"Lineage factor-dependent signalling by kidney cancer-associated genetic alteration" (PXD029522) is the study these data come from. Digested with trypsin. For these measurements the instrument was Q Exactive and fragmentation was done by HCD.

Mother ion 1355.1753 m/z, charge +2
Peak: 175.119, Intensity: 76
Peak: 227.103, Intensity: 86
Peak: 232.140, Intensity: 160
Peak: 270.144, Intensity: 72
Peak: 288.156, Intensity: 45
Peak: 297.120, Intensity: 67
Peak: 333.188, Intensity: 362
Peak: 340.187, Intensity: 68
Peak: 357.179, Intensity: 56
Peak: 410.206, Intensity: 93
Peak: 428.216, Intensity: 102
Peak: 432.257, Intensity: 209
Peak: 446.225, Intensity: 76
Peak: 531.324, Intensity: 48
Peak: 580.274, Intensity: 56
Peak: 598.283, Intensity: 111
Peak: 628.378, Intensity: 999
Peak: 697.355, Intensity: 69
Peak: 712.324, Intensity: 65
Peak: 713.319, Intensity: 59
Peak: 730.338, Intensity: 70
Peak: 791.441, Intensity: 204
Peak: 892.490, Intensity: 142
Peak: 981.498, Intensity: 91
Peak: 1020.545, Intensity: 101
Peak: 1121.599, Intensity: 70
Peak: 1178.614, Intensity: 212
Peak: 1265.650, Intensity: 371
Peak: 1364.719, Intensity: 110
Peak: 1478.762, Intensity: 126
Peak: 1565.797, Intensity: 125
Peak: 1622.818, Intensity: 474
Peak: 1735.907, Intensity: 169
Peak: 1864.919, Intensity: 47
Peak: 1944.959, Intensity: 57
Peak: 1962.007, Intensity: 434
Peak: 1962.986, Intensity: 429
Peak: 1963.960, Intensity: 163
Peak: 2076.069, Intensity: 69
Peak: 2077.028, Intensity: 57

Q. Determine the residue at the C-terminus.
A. Arginine (R).

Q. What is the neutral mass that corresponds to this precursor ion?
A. By the relation M = (m/z − 1.00728) × 2, M is 2708.336 Da.

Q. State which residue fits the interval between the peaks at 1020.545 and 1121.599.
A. gap=101.054; residue=threonine (T); residue mass=101.048

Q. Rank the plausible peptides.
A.
- SSLSASTNPELGSNVSGTQTYPVVTGR: 0.99

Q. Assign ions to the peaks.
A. 175.12 y1, 232.14 y2, 333.19 y3, 432.26 y4, 531.32 y5, 628.38 y6, 791.44 y7, 892.49 y8, 1020.55 y9, 1121.60 y10, 1178.61 y11, 1265.65 y12, 1364.72 y13, 1478.76 y14, 1565.80 y15, 1622.82 y16, 1735.91 y17, 1962.01 y19, 981.50 y19 2+, 288.16 b3, 446.23 b5, 1944.96 y19-NH3, 270.14 b3-H2O, 357.18 b4-H2O, 428.22 b5-H2O, 730.34 b8-H2O, 227.10 internal PE, 340.19 internal PEL, 598.28 internal PELGSN

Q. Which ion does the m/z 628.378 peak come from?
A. m/z 628.378 is y6: the last 6 residues (PVVTGR), charge 1+.